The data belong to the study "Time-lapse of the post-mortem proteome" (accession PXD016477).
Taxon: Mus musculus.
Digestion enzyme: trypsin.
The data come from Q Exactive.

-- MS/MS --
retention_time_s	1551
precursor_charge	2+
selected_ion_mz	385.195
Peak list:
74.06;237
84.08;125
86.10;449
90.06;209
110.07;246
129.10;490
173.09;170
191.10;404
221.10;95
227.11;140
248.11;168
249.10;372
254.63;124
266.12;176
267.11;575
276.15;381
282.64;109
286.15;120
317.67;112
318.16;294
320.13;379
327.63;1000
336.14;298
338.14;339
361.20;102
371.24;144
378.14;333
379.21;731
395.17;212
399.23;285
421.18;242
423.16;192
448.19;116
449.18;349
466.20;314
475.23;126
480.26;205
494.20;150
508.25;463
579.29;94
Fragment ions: 74.06 -> Imm-T | 86.10 -> Imm-L/I | 90.06 -> y1+ | 110.07 -> Imm-H | 173.09 -> y2-H2O+ | 191.10 -> y2+ | 254.63 -> b4++ | 320.13 -> y6-NH3++ | 338.14 -> int HEA | 361.20 -> b3-H2O+ | 379.21 -> b3+ | 395.17 -> int QHE | 466.20 -> int QHEA | 480.26 -> a4+ | 508.25 -> b4+ | 579.29 -> b5+
Peptide call: LQHEATA (confidence 90%)
Modified residues: none
Formula: C32H52N10O12
Calculated mass: 768.3766 Da
Bond coverage: 4 of 6
Neutral mass: 768.375 Da
Specificity: one end was not made by the enzyme